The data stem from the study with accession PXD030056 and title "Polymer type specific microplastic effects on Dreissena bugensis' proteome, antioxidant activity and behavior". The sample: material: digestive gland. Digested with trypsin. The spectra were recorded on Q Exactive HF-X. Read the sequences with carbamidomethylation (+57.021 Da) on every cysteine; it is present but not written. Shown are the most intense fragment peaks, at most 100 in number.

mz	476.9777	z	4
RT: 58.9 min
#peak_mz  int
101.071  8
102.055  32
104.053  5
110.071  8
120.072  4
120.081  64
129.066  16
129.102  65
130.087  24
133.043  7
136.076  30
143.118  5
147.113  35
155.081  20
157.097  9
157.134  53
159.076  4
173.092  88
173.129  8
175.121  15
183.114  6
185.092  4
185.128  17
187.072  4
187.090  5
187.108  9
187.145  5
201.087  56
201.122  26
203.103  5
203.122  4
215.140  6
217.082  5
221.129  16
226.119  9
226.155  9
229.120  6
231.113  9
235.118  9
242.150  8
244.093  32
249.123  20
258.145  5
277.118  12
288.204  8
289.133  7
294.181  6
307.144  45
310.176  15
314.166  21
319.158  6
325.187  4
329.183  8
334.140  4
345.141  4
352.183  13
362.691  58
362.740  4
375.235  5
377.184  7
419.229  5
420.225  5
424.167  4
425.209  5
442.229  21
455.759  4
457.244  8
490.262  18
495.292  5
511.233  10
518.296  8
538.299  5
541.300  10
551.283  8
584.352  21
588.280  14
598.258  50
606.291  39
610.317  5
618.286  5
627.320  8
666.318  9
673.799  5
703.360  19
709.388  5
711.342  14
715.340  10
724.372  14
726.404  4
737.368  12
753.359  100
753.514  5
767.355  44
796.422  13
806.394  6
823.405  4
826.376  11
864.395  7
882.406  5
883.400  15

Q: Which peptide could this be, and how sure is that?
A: KPTDVEDKEYNEFYK
Certainty: firm
Competing matches: nothing close

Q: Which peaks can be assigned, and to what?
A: y1 at 147.11, y2 at 310.18, y3 at 457.24, y9++ at 618.29, b2 at 226.16, b4 at 442.23, b5 at 541.30, y1-H2O at 129.10, y1-NH3 at 130.09, y10-H2O++ at 673.80, b4-NH3 at 425.21, b7-H2O at 767.36, E immonium at 102.06, F immonium at 120.08, Y immonium at 136.08
Likely interfering peptide: AEFEGLCK (2+, m/z 477.22): b2 at 201.09, y2 at 307.14, y3 at 420.23, y5 at 606.29, y6 at 753.36, y7 at 882.41